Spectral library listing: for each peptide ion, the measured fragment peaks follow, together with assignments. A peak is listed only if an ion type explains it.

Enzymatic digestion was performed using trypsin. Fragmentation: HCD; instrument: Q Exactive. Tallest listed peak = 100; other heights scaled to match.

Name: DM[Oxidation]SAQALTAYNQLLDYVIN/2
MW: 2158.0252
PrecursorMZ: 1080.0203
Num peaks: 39
185.164 24 int. VI-CO
213.159 29 int. VI
229.117 23 y2-NH3
235.143 13 int. YV-CO
243.108 14 int. NQ
246.144 100 y2
251.101 10 int. DY-CO
263.068 28 b2
263.137 16 int. YV
279.096 26 int. DY
332.089 15 b3-H2O
342.201 16 int. LLD
345.212 13 y3
350.100 15 b3
356.191 11 int. NQL
378.164 36 int. DYV
392.180 17 int. LDY
403.126 32 b4-H2O
406.170 9 int. YNQ
421.137 23 b4
470.260 12 int. QLLD
491.248 29 y4-NH3
549.194 34 b5
602.219 15 b6-H2O
620.231 65 b6
669.316 14 b7-CH4SO
715.299 19 b7-H2O
716.294 12 b7-NH3
733.314 90 b7
816.350 24 b8-H2O
834.361 47 b8
887.388 35 b9-H2O
905.398 41 b9
1050.450 14 b10-H2O
1068.462 31 b10
1310.562 24 b12
1406.623 9 b13-NH3
1423.644 17 b13
1651.757 14 b15
Probability correct: 0.99

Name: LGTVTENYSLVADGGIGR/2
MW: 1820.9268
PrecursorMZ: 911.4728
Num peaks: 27
136.075 18 Imm-Y
171.112 12 b2
173.128 10 int. TV-CO
175.118 41 y1
185.164 11 int. LV-CO
201.123 16 int. TV
213.158 11 int. LV
232.140 20 y2
254.148 37 b3-H2O
272.159 31 b3
353.216 18 b4-H2O
454.267 10 b5-H2O
459.266 55 y5
574.292 28 y6
583.305 13 b6-H2O
645.329 80 y7
744.400 54 y8
857.487 30 y9
860.419 9 b8-H2O
878.422 12 b8
902.459 25 prec-H2O++
944.513 100 y10
1060.528 17 b10-H2O
1107.574 49 y11
1221.617 57 y12
1350.659 47 y13
1451.706 73 y14
Probability correct: 0.99

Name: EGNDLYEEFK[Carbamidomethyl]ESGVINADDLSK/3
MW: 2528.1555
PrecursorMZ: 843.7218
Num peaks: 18
187.071 19 b2
283.103 32 b3-H2O
398.129 100 b4-H2O
462.254 20 y4
511.209 30 b5-H2O
648.325 30 y6
716.870 19 y13++
762.358 74 y7
790.403 39 y14++
875.446 64 y8
910.444 21 y16-H2O++
919.443 44 y16++
1000.972 90 y17++
1031.530 38 y10
1057.514 32 y18++
1115.021 20 y19++
1118.565 38 y11
1247.602 25 y12
Probability correct: 0.85